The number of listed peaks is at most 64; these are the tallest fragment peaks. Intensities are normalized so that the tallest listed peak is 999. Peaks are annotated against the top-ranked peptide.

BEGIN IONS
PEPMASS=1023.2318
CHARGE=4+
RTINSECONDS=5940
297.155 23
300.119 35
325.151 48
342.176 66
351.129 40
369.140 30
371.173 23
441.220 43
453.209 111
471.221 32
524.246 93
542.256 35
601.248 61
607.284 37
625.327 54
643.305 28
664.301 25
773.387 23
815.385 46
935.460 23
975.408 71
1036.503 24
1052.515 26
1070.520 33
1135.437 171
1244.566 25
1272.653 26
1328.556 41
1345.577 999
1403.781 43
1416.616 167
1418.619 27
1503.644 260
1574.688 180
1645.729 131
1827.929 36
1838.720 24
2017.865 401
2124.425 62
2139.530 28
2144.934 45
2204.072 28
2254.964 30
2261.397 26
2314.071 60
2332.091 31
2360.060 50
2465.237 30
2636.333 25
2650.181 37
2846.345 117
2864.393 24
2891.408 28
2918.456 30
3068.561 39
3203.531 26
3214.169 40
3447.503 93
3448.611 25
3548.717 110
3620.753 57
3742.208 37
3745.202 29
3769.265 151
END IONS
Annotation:
m/z 300.12: PDS internal
m/z 325.15: b4-H2O+
m/z 342.18: VGGQ internal
m/z 371.17: PLC(cam) internal
m/z 441.22: y3+
m/z 453.21: b5-H2O+
m/z 471.22: b5+
m/z 524.25: b6-H2O+
m/z 542.26: b6+
m/z 601.25: y4+
m/z 643.31: b7+
m/z 664.30: y10-H2O++
m/z 815.39: y6+
m/z 975.41: y7+
m/z 1070.52: b23-H2O++
m/z 1135.44: y8+
m/z 1244.57: b14+
m/z 1328.56: y10-NH3+
m/z 1345.58: y10+
m/z 1416.62: y11+
m/z 1503.64: y12+
m/z 1574.69: y13+
m/z 1645.73: y14+
m/z 2144.93: y19+
m/z 2314.07: b25-H2O+
m/z 2332.09: b25+
m/z 2650.18: y24+
m/z 2846.35: y26+
m/z 3548.72: y34+
Sequence: EVGGQATGSTGGLEPVHPASLPDSSLAASAPLC(cam)C(cam)TLC(cam)HER - 0.90
Formula: C169H273N51O61S3
Calculated monoisotopic mass: 4088.8990 Da
Explained intensity: 65%
Bonds covered: 17 of 39
Order not fixed by the main ion series: E1-Q5, G8-E14, P15-V16, H17-L21, P22-S25, P31-L32, T35-L36, H38-R40

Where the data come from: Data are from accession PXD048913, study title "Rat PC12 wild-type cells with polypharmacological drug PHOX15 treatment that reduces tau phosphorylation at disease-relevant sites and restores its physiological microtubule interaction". Species sampled: Rattus norvegicus. The enzyme used for digestion was trypsin. Mass spectrometer used: Q Exactive.